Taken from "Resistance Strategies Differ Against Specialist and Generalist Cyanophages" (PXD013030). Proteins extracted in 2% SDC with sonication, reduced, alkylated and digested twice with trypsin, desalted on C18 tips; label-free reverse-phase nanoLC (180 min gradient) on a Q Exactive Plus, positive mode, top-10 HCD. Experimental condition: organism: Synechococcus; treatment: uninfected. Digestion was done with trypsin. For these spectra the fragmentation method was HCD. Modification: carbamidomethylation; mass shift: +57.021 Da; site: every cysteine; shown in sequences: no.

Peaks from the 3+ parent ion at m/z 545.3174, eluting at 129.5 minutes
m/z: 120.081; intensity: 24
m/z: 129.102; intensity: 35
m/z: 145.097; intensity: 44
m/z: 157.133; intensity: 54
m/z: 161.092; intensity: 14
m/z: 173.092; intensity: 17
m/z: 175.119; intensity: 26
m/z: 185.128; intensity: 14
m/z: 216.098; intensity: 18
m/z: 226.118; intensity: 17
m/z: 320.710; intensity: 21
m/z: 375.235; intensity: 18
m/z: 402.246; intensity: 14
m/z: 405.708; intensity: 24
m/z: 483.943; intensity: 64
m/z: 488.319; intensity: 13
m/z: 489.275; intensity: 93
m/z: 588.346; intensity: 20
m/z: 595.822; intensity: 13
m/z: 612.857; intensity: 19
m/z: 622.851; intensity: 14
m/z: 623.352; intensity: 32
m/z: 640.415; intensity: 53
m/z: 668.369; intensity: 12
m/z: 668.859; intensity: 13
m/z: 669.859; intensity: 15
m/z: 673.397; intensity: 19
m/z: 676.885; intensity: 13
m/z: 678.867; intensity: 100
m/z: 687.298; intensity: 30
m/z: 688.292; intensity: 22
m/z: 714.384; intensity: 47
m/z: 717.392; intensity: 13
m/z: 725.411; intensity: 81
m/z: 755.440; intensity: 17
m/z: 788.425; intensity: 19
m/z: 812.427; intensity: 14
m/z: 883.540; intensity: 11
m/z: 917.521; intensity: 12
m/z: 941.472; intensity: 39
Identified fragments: y1 at 175.119 | y6 at 640.415 | y6(2+) at 320.710 | y7 at 755.440 | y8 at 883.540 | y12(2+) at 612.857 | y13(2+) at 676.885 | y14(2+) at 725.411 | y14(3+) at 483.943 | b2 at 185.128 | y13-NH3(2+) at 668.369 | a2 at 157.133
Putative peptide: ALPQGNAVKDPAAILR (confidence 0.90)
PTMs: none; Molecular formula: C72H124N22O21; Theoretical neutral mass: 1632.9311 Da; Mass error: -0.5 ppm; Explained intensity: 34%; Bonds covered: 7 of 15; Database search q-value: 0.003; Order not fixed by the main ion series: A1-L2, G5-V8, P11-L15